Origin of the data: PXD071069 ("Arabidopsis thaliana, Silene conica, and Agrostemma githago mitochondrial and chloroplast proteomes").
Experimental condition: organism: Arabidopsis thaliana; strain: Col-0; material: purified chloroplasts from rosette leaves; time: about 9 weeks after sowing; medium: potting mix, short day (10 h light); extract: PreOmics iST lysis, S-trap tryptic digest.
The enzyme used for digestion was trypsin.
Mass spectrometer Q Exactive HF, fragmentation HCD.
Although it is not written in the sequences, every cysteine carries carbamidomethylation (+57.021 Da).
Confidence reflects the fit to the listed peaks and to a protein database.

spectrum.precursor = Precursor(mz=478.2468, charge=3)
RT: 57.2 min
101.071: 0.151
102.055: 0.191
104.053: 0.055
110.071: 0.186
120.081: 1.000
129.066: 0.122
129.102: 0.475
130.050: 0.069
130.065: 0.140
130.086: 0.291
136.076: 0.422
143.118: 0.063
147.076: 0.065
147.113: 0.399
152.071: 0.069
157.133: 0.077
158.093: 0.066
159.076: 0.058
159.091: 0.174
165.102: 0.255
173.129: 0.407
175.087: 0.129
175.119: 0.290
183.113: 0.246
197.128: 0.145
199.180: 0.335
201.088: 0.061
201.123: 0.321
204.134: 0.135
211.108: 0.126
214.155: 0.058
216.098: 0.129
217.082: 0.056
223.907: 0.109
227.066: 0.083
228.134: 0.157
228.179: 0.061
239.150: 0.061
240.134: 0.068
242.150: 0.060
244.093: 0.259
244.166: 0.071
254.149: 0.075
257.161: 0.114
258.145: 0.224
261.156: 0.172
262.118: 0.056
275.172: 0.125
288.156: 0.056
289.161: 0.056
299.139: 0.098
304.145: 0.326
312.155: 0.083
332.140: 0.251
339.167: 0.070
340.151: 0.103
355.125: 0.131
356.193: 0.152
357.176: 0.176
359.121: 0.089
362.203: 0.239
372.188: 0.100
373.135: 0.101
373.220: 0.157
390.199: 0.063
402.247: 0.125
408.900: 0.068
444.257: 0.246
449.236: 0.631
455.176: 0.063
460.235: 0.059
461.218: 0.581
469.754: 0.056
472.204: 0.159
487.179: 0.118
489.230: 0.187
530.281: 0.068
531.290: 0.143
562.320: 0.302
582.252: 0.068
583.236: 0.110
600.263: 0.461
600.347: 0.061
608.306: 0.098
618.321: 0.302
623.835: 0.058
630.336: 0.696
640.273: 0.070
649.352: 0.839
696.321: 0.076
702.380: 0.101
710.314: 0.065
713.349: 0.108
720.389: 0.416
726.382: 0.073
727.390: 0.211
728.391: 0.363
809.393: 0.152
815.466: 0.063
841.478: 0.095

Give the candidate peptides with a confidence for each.
1. LNEDQLASLSSQK - secure, 99%

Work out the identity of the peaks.
101.071 imm Q, 102.055 imm E, 129.102 y1-H2O, 130.086 y1-NH3, 147.113 y1, 211.108 b2-NH3, 228.134 b2, 257.161 y2-H2O, 258.145 y2-NH3, 275.172 y2, 288.156 int(SLS), 339.167 b3-H2O, 340.151 b3-NH3, 355.125 int(EDQ-H2O), 357.176 b3, 359.121 int(NED), 362.203 y3, 373.135 int(EDQ), 449.236 y4, 455.176 b4-NH3, 472.204 b4, 487.179 int(NEDQ), 562.320 y5, 582.252 b5-H2O, 583.236 b5-NH3, 600.263 b5, 649.352 y6, 696.321 b6-NH3, 702.380 y7-H2O, 713.349 b6, 720.389 y7, 815.466 y8-H2O

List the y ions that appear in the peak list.
y1, y2, y3, y4, y5, y6 and y7.

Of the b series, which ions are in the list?
b2, b3, b4, b5 and b6.

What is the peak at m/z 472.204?
The peak at m/z 472.204 is the ion b4, which here means the first 4 residues (LNED), charge 1+.